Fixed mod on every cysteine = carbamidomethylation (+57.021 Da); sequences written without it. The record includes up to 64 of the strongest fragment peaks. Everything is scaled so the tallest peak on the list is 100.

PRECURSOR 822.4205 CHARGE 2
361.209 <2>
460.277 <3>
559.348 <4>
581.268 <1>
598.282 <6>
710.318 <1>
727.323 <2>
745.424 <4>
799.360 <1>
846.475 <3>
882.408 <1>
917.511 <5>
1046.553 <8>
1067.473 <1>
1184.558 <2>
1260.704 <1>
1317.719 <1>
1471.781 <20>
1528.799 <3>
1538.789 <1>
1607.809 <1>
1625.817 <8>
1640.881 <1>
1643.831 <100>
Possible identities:
#1 DGPGGK[hydroxyisobutyryl]EATWVVDVK: 90%
Monoisotopic mass: 1642.8203 Da | Mass error: +3.8 ppm | Matched intensity: 90% | Bond coverage: 10 of 14 | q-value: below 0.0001 | Source protein: Sterol carrier protein 2 (Scp2, P32020) | Location: 465-479 | Protein's organism: Mus musculus | Neutral mass: 1642.826 Da
What each peak is: 361.209 is y(3); 460.277 is y(4); 559.348 is y(5); 745.424 is y(6); 846.475 is y(7); 917.511 is y(8); 1046.553 is y(9); 1317.719 is y(11); 1471.781 is y(13); 1528.799 is y(14); 598.282 is b(6); 727.323 is b(7); 1184.558 is b(11); 1067.473 is b(10)-18; 1643.831 is precursor

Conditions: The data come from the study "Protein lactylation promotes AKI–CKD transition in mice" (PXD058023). The sample comes from Mus musculus. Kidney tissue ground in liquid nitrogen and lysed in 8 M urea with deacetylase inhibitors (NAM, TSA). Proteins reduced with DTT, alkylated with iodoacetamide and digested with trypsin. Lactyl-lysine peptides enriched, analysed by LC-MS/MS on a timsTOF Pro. Sample conditions: material: kidney. enzyme=trypsin. The instrument in this experiment was timsTOF Pro. Charge deconvolution was applied to those fragments whose charge was readable.